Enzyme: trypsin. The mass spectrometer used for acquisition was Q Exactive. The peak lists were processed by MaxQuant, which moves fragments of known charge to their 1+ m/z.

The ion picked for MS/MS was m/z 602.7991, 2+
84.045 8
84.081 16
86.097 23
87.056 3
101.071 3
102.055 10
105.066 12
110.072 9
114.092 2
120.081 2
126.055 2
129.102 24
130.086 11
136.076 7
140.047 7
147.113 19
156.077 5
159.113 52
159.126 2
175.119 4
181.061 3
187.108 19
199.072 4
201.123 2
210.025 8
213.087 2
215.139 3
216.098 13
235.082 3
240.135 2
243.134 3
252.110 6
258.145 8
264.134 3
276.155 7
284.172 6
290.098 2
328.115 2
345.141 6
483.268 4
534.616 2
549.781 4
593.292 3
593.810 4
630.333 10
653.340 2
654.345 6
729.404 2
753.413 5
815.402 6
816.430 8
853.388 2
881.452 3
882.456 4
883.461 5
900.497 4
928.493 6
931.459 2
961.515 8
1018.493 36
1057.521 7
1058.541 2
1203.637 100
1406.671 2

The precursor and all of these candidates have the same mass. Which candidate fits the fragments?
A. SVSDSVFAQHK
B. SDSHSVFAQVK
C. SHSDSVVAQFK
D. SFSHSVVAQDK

Best fit: A
The matched b and y ions number 9 for A, 2 for B, 1 for C and 3 for D.

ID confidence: secure, 99%
Peak annotations:
84.05: Q-NH3 immonium
84.08: K-NH3 immonium
101.07: Q immonium
110.07: H immonium
120.08: F immonium
129.10: y1-H2O
130.09: y1-NH3
147.11: y1
159.11: a2
187.11: b2
284.17: y2
290.10: internal-SDS
483.27: y4
630.33: y5
729.40: y6
816.43: y7
931.46: y8
1018.49: y9